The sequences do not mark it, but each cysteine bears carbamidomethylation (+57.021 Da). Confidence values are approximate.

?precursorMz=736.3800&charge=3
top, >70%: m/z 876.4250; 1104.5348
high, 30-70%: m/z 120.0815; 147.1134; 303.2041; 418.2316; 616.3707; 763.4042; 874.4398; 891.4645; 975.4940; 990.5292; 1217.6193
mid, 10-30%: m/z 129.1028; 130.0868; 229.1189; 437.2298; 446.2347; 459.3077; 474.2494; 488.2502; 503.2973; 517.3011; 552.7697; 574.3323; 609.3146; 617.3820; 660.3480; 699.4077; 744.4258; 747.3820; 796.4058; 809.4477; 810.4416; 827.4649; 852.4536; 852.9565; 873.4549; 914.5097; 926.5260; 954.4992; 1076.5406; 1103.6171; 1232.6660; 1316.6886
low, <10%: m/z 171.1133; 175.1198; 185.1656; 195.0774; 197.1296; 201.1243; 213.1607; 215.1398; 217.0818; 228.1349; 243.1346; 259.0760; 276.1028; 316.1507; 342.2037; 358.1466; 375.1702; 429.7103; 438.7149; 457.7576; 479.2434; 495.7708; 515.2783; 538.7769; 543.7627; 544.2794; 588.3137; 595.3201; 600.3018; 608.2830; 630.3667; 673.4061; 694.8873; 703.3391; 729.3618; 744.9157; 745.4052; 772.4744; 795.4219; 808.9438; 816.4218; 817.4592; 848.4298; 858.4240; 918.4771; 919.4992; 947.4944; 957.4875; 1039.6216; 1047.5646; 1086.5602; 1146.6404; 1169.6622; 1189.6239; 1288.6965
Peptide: ADRLGFSEVELVQM(ox)VVDGVK (probable)
PTMs: oxidation on M14 | Calculated monoisotopic mass: 2206.1304 Da | Explained intensity: 72% | Bond coverage: 13 of 19 | Observed mass: 2206.118 Da | Stretches of unproven order: A1-F6, G18-V19
Peak identities: y(1)+ +K = 147.1134, y(3)+ +GV = 303.2041, y(4)+ +D = 418.2316, y(5)+ +V = 517.3011, y(6)+ +V = 616.3707, y(7)+ +M(ox) = 763.4042, y(8)+ +Q = 891.4645, y(8)++ = 446.2347, y(9)+ +V = 990.5292, y(9)++ = 495.7708, y(10)+ +L = 1103.6171, y(11)+ +E = 1232.6660, b(6)+ = 660.3480, b(7)+ +S = 747.3820, b(8)+ +E = 876.4250, b(8)++ = 438.7149, b(9)+ +V = 975.4940, b(9)++ = 488.2502, b(10)+ +E = 1104.5348, b(10)++ = 552.7697, b(11)+ +L = 1217.6193, b(11)++ = 609.3146, b(12)+ +V = 1316.6886, y(1)-H2O+ = 129.1028, y(1)-NH3+ = 130.0868, y(7)-CH4SO+ = 699.4077, y(8)-CH4SO+ = 827.4649, y(8)-H2O+ = 873.4549, y(8)-NH3+ = 874.4398, y(8)-H2O++ = 437.2298, y(10)-CH4SO+ = 1039.6216, b(8)-H2O++ = 429.7103, b(9)-H2O+ = 957.4875, b(9)-H2O++ = 479.2434, b(10)-H2O++ = 543.7627, a(8)+ = 848.4298, a(9)+ = 947.4944, a(10)+ = 1076.5406, a(11)+ = 1189.6239, a(12)+ = 1288.6965, internal LG = 171.1133, internal LV-CO = 185.1656, internal EV-CO = 201.1243, internal LV = 213.1607, internal EL-CO = 215.1398, internal SE = 217.0818, internal VQ = 228.1349, internal EV = 229.1189, internal EL = 243.1346, internal QM(ox) = 276.1028, internal SEV = 316.1507, internal VEL = 342.2037, internal VQM(ox) = 375.1702, Imm-F = 120.0815

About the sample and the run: The sample originates from Homo sapiens. Tandem mass spectra were obtained by HCD.